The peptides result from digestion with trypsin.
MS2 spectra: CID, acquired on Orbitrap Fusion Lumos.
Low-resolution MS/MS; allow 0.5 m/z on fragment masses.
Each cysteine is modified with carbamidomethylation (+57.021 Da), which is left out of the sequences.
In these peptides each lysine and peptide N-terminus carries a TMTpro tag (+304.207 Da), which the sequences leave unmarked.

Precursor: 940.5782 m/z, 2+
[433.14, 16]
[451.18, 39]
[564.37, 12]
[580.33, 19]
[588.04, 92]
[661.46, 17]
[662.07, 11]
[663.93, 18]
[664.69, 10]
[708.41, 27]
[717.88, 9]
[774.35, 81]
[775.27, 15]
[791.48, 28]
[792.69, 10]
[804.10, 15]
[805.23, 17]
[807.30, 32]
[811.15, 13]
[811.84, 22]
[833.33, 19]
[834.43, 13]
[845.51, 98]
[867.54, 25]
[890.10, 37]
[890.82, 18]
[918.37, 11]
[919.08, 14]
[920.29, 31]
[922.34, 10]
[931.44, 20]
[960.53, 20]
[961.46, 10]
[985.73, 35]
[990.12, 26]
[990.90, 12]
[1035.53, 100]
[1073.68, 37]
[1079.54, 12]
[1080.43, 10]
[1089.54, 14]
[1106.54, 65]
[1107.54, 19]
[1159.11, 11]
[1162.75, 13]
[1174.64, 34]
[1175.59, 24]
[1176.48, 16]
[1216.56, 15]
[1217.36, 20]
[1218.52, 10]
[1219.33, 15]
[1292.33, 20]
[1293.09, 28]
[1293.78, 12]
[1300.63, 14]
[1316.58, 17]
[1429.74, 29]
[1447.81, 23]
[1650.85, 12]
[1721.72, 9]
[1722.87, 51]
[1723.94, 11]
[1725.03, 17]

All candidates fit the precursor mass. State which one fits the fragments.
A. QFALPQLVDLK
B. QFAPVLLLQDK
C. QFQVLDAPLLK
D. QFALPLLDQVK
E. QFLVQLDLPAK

Select C (QFQVLDAPLLK).

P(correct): 0.99
Annotation:
m/z 1035.53: b6
m/z 845.51: y5
m/z 774.35: y4
m/z 1106.54: b7
m/z 451.18: y1
m/z 1073.68: y7
m/z 807.30: b4
m/z 1429.74: b10
m/z 708.41: b3
m/z 1447.81: y10
m/z 931.44: precursor-H2O++
m/z 960.53: y6
m/z 580.33: b2
m/z 1107.54: b7 isotope
m/z 1316.58: b9
m/z 433.14: b1
m/z 775.27: y4 isotope
m/z 1089.54: b7-NH3
m/z 1300.63: y9
m/z 564.37: y2
m/z 961.46: y6 isotope